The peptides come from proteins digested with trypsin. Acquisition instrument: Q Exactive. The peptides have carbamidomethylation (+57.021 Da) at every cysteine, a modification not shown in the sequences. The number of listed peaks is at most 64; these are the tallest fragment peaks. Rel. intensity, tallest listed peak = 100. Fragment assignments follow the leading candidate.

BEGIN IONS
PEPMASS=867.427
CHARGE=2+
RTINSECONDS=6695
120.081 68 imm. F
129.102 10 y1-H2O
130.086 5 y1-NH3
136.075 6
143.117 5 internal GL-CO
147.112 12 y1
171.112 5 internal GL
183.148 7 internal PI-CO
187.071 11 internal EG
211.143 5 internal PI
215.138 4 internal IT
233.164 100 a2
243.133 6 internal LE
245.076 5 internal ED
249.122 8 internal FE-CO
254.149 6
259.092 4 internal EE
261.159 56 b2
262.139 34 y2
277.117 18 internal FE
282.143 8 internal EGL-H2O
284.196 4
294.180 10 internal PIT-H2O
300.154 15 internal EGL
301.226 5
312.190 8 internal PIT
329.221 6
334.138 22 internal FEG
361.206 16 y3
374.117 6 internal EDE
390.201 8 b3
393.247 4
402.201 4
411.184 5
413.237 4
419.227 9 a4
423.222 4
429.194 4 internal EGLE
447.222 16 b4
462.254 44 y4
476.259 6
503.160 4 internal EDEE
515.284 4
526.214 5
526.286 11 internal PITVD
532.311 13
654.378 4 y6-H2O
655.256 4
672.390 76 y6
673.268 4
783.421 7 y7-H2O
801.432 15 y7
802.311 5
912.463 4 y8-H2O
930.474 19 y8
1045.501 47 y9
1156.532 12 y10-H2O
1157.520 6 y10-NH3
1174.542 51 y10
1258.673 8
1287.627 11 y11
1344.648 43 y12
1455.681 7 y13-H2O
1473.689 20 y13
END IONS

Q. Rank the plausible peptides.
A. LFEGLEDEEPITVDK (prob. 99%)